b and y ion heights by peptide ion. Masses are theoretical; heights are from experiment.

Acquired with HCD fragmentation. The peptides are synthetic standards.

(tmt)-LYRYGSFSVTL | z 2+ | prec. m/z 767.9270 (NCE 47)
m/z=132.102 | rel=31 | label=y1
m/z=233.150 | rel=50 | label=y2
m/z=332.218 | rel=6 | label=y3
m/z=343.254 | rel=100 | label=b1
m/z=441.755 | rel=9 | label=b5++
m/z=485.271 | rel=20 | label=b6++
m/z=506.318 | rel=54 | label=b2
m/z=558.806 | rel=10 | label=b7++
m/z=602.322 | rel=11 | label=b8++
m/z=662.419 | rel=13 | label=b3
m/z=969.536 | rel=9 | label=b6
m/z=1116.604 | rel=8 | label=b7
m/z=1203.636 | rel=6 | label=b8

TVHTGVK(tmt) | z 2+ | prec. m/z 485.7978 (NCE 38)
m/z=338.182 | rel=36 | label=b3
m/z=376.276 | rel=45 | label=y1
m/z=385.740 | rel=45 | label=y5++
m/z=475.344 | rel=14 | label=y2
m/z=532.366 | rel=77 | label=y3
m/z=633.413 | rel=100 | label=y4
m/z=770.472 | rel=10 | label=y5

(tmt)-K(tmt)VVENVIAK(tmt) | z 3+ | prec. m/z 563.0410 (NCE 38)
m/z=294.218 | rel=14 | label=b1++
m/z=343.752 | rel=27 | label=b2++
m/z=376.276 | rel=59 | label=y1
m/z=393.286 | rel=24 | label=b3++
m/z=447.313 | rel=71 | label=y2
m/z=451.779 | rel=6 | label=y6++
m/z=457.807 | rel=46 | label=b4++
m/z=514.829 | rel=100 | label=b5++
m/z=560.397 | rel=66 | label=y3
m/z=564.363 | rel=63 | label=b6++
m/z=587.428 | rel=6 | label=b1
m/z=620.905 | rel=29 | label=b7++
m/z=659.465 | rel=14 | label=y4
m/z=773.508 | rel=13 | label=y5
m/z=902.551 | rel=13 | label=y6
m/z=1001.619 | rel=7 | label=y7
m/z=1028.651 | rel=6 | label=b5

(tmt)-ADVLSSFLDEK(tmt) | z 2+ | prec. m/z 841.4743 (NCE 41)
m/z=301.207 | rel=13 | label=b1
m/z=376.276 | rel=21 | label=y1
m/z=416.234 | rel=100 | label=b2
m/z=505.318 | rel=35 | label=y2
m/z=515.303 | rel=35 | label=b3
m/z=620.345 | rel=10 | label=y3
m/z=628.387 | rel=20 | label=b4
m/z=715.419 | rel=11 | label=b5
m/z=733.429 | rel=6 | label=y4
m/z=802.451 | rel=8 | label=b6
m/z=880.498 | rel=4 | label=y5
m/z=949.519 | rel=4 | label=b7
m/z=967.530 | rel=4 | label=y6
m/z=1054.562 | rel=6 | label=y7
m/z=1062.603 | rel=2 | label=b8
m/z=1167.646 | rel=3 | label=y8
m/z=1177.630 | rel=5 | label=b9
m/z=1266.714 | rel=2 | label=y9
m/z=1306.673 | rel=1 | label=b10